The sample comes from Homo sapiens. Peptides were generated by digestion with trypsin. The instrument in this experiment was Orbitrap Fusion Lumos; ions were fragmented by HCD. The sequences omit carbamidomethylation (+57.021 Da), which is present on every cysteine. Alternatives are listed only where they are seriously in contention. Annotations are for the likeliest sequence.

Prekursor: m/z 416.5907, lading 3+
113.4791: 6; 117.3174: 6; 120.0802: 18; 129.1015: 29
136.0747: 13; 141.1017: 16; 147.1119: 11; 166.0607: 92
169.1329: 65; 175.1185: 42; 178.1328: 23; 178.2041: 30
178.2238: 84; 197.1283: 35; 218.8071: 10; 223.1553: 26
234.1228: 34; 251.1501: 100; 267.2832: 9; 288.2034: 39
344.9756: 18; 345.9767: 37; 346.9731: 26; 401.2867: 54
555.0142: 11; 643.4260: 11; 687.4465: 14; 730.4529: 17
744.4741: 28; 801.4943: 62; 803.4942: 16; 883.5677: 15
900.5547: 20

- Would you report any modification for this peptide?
  Yes: a diglycine remnant of ubiquitin on K7.

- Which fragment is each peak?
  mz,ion
251.1501,b2
801.4943,y6
401.2867,y3
175.1185,y1
288.2034,y2
223.1553,a2
900.5547,y7
730.4529,y5
643.4260,y4

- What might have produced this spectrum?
  IHPVASK(gg)LLR (confident, 99%)